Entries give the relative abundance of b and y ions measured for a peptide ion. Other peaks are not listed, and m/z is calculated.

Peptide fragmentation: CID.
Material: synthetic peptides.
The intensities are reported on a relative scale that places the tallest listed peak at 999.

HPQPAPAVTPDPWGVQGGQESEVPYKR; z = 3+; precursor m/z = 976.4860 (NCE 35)
563.330 130 = y4; 625.312 20 = y11^2+; 662.398 40 = y5; 689.341 20 = y12^2+; 726.357 10 = b14^2+; 767.386 30 = y14^2+; 791.441 10 = y6; 798.426 20 = b8; 860.426 20 = y15^2+; 878.473 40 = y7;
899.473 40 = b9; 908.952 999 = y16^2+; 1007.516 20 = y8; 1014.992 70 = y18^2+; 1065.516 70 = y19^2+; 1111.553 160 = b11; 1115.050 20 = y20^2+; 1133.530 10 = b22^2+; 1183.064 30 = b23^2+; 1192.596 10 = y10;
1199.095 100 = y22^2+; 1234.614 20 = y23^2+; 1249.617 50 = y11; 1283.140 549 = y24^2+; 1347.170 50 = y25^2+; 1377.170 10 = b26^2+; 1377.676 40 = y12; 1394.685 10 = b13; 1395.696 20 = y26^2+; 1533.766 20 = y14;
1550.775 10 = b15; 1816.898 40 = y16

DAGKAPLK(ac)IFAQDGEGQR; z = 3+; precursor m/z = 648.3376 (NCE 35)
186.598 10 = b4^2+; 187.071 10 = b2; 303.178 60 = y2; 360.199 370 = y3; 372.188 120 = b4; 395.178 80 = y7^2+; 412.237 380 = b8^2+; 430.696 140 = y8^2+; 443.225 120 = b5; 468.779 430 = b9^2+;
489.242 100 = y4; 504.231 420 = y9^2+; 540.278 10 = b6; 542.313 789 = b10^2+; 546.263 579 = y5; 560.773 190 = y10^2+; 577.832 999 = b11^2+; 641.861 60 = b12^2+; 653.362 20 = b7; 661.290 519 = y6;
699.375 719 = b13^2+; 727.886 160 = b14^2+; 750.894 70 = y13^2+; 786.412 80 = y14^2+; 789.349 619 = y7; 792.407 719 = b15^2+; 820.918 130 = b16^2+; 823.467 380 = b8; 850.460 20 = y15^2+; 860.386 509 = y8;
878.971 140 = y16^2+; 884.947 500 = b17^2+; 936.551 519 = b9; 1007.454 400 = y9; 1083.620 140 = b10; 1120.538 160 = y10; 1154.657 110 = b11

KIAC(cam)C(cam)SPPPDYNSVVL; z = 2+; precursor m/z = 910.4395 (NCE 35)
313.223 20 = b3; 473.254 50 = b4; 531.314 20 = y5; 563.755 20 = b10^2+; 633.285 140 = b5; 694.377 50 = y6; 702.308 120 = b12^2+; 720.317 879 = b6; 745.824 130 = b13^2+; 795.358 649 = b14^2+;
809.404 20 = y7; 817.370 140 = b7; 844.892 999 = b15^2+; 1003.509 70 = y9; 1100.562 430 = y10; 1126.502 90 = b10; 1187.594 50 = y11; 1289.565 50 = b11; 1347.625 20 = y12; 1403.608 70 = b12;
1490.640 60 = b13; 1507.656 50 = y13; 1578.693 20 = y14; 1589.709 40 = b14

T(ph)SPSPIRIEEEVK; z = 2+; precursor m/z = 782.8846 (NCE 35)
246.181 130 = y2; 375.224 100 = y3; 466.734 20 = b8^2+; 504.266 100 = y4; 550.191 10 = b5; 556.819 20 = y9^2+; 595.776 100 = b10^2+; 600.335 80 = y10^2+; 633.309 60 = y5; 648.862 340 = y11^2+;
660.298 50 = b11^2+; 692.378 999 = y12^2+; 709.832 160 = b12^2+; 746.393 40 = y6; 932.460 10 = b8; 1061.503 20 = b9; 1112.631 10 = y9; 1190.545 30 = b10; 1199.663 20 = y10; 1319.588 80 = b11;
1418.656 40 = b12

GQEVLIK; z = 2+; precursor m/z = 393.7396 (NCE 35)
147.113 150 = y1; 186.087 320 = b2; 260.197 110 = y2; 315.130 90 = b3; 365.229 40 = y6^2+; 373.281 100 = y3; 414.198 40 = b4; 472.349 170 = y4; 527.282 90 = b5; 601.392 999 = y5;
640.366 270 = b6

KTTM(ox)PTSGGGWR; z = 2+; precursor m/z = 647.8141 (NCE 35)
230.150 30 = b2; 409.201 20 = y8^2+; 475.241 90 = y4; 478.233 30 = b4; 482.719 40 = y9^2+; 532.263 999 = y5; 533.243 829 = y10^2+; 575.286 40 = b5; 583.767 40 = y11^2+; 619.295 60 = y6;
720.342 20 = y7; 763.365 10 = b7; 817.395 629 = y8; 820.387 30 = b8; 934.430 10 = b10; 964.431 60 = y9; 1065.478 160 = y10; 1120.509 30 = b11; 1166.526 130 = y11

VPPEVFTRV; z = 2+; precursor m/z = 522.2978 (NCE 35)
197.128 100 = b2; 375.235 20 = y3; 423.224 40 = b4; 424.237 250 = y7^2+; 463.758 120 = b8^2+; 472.764 999 = y8^2+; 621.372 40 = y5; 750.414 20 = y6; 847.467 539 = y7

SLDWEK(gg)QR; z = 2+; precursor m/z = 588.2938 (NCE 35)
175.119 50 = y1; 201.123 120 = b2; 303.178 210 = y2; 316.150 230 = b3; 430.722 200 = y5^2+; 437.209 10 = b6^2+; 488.236 999 = y6^2+; 501.238 20 = b7^2+; 502.230 110 = b4; 545.315 679 = y3;
631.272 110 = b5; 674.358 719 = y4; 860.437 450 = y5; 873.410 170 = b6; 975.464 470 = y6; 1001.469 100 = b7

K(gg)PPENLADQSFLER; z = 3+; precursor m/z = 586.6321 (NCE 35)
175.119 40 = y1; 209.126 10 = y3^2+; 282.661 30 = y4^2+; 304.162 290 = y2; 326.177 20 = y5^2+; 340.198 90 = b2; 340.672 50 = b5^2+; 390.206 150 = y6^2+; 397.214 639 = b6^2+; 417.246 529 = y3;
432.732 839 = b7^2+; 437.251 20 = b3; 447.719 340 = y7^2+; 483.238 350 = y8^2+; 490.246 649 = b8^2+; 539.780 150 = y9^2+; 554.275 659 = b9^2+; 564.314 879 = y4; 566.293 200 = b4; 597.791 240 = b10^2+;
651.346 999 = y5; 661.323 40 = y11^2+; 671.325 400 = b11^2+; 680.336 240 = b5; 709.849 120 = y12^2+; 727.867 290 = b12^2+; 758.376 20 = y13^2+; 779.405 390 = y6; 792.389 200 = b13^2+; 793.420 490 = b6;
864.457 310 = b7; 894.432 929 = y7; 965.469 260 = y8; 979.484 100 = b8

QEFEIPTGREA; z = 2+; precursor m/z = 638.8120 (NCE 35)
258.108 10 = b2; 405.177 20 = b3; 432.220 10 = y4; 534.219 30 = b4; 594.288 60 = b10^2+; 630.321 999 = y6; 647.304 20 = b5; 743.405 50 = y7; 744.356 10 = b6; 872.447 20 = y8;
1019.516 40 = y9; 1058.526 10 = b9

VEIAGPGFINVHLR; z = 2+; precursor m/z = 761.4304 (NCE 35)
229.118 80 = b2; 288.203 60 = y2; 342.202 120 = b3; 413.239 50 = b4; 425.262 260 = y3; 449.767 10 = y7^2+; 470.261 80 = b5; 478.277 30 = y8^2+; 524.330 90 = y4; 526.804 370 = y9^2+;
555.314 539 = y10^2+; 567.314 10 = b6; 590.833 559 = y11^2+; 617.833 10 = b12^2+; 624.335 30 = b7; 638.373 330 = y5; 647.375 589 = y12^2+; 674.375 20 = b13^2+; 711.896 80 = y13^2+; 751.457 400 = y6;
771.404 50 = b8; 884.488 90 = b9; 898.526 120 = y7; 955.547 90 = y8; 998.531 30 = b10; 1052.600 999 = y9; 1097.599 120 = b11; 1109.621 779 = y10; 1180.659 250 = y11; 1234.658 80 = b12;
1293.743 60 = y12; 1347.742 90 = b13

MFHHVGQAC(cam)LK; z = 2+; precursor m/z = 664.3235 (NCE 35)
260.197 50 = y2; 279.116 10 = b2; 338.676 10 = y6^2+; 355.166 20 = b6^2+; 388.210 10 = y7^2+; 416.175 340 = b3; 419.195 20 = b7^2+; 420.228 110 = y3; 454.713 40 = b8^2+; 456.740 160 = y8^2+;
491.265 160 = y4; 525.269 999 = y9^2+; 534.729 150 = b9^2+; 553.234 270 = b4; 591.271 230 = b10^2+; 598.803 110 = y10^2+; 619.323 140 = y5; 652.302 539 = b5; 676.345 819 = y6; 709.324 50 = b6;
775.413 669 = y7; 837.382 100 = b7; 908.420 110 = b8; 912.472 869 = y8; 1049.531 80 = y9; 1068.450 90 = b9; 1181.534 130 = b10; 1196.599 10 = y10

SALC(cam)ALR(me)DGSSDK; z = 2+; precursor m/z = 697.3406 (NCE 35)
262.140 80 = y2; 272.160 50 = b3; 349.172 80 = y3; 389.688 10 = y7^2+; 432.191 30 = b4; 436.204 50 = y4; 446.230 10 = y8^2+; 451.232 30 = b8^2+; 479.742 40 = b9^2+; 481.749 20 = y9^2+;
493.225 709 = y5; 503.228 60 = b5; 523.258 10 = b10^2+; 561.764 260 = y10^2+; 566.774 20 = b11^2+; 608.252 230 = y6; 616.312 50 = b6; 618.306 569 = y11^2+; 624.288 40 = b12^2+; 653.825 110 = y12^2+;
778.369 150 = y7; 786.429 150 = b7; 891.453 190 = y8; 901.456 999 = b8; 958.477 110 = b9; 962.490 310 = y9; 1045.510 170 = b10; 1122.521 220 = y10; 1132.542 160 = b11; 1235.605 50 = y11;
1247.568 609 = b12